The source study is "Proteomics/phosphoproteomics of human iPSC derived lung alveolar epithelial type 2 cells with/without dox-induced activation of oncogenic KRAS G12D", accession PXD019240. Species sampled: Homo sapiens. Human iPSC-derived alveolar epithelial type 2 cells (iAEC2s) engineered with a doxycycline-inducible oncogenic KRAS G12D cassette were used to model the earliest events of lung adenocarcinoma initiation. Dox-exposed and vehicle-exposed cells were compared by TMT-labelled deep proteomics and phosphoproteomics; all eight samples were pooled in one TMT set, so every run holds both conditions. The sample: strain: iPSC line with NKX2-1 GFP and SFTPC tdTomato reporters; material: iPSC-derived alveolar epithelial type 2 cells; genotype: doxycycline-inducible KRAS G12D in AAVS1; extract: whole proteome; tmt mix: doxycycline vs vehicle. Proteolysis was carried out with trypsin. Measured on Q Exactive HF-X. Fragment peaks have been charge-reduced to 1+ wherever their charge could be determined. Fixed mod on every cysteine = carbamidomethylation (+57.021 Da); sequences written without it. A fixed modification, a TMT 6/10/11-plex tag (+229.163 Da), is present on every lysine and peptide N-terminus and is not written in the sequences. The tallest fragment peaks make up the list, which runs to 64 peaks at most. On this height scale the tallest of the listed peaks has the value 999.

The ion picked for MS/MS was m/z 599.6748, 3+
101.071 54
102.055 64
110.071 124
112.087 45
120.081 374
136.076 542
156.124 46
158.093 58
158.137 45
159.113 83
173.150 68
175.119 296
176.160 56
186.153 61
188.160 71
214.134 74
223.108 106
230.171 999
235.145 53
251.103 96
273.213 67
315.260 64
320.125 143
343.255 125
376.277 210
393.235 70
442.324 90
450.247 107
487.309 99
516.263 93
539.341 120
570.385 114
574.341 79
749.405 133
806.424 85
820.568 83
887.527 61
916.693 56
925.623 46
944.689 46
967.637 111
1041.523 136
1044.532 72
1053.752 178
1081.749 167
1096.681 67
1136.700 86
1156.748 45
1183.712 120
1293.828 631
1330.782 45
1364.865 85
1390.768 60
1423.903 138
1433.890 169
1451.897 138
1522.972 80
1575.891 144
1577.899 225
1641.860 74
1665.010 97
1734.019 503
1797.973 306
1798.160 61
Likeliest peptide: LVQFETNM[Oxidation]KGR
Estimated probability: 90%
Molecular formula: C73[13C]8H135N19[15N]2O22S; Mass error: +0.3 ppm; Explained intensity: 27%; Cleavages seen: 4 of 10; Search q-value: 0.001; Protein match: Mitochondrial amidoxime reducing component 2 (MTARC2, Q969Z3); Residues: 179-189; Observed mass: 1796.003 Da
Annotated peaks:
* 101.071 = Q immonium
* 102.055 = E immonium
* 112.087 = R-NH3 immonium
* 120.081 = F immonium
* 158.093 = y1-NH3
* 175.119 = y1
* 230.171 = intact tag
* 315.260 = a1
* 343.255 = b1
* 442.324 = b2
* 570.385 = b3
* 887.527 = y6-CH4SO
* 1390.768 = y10-CH4SO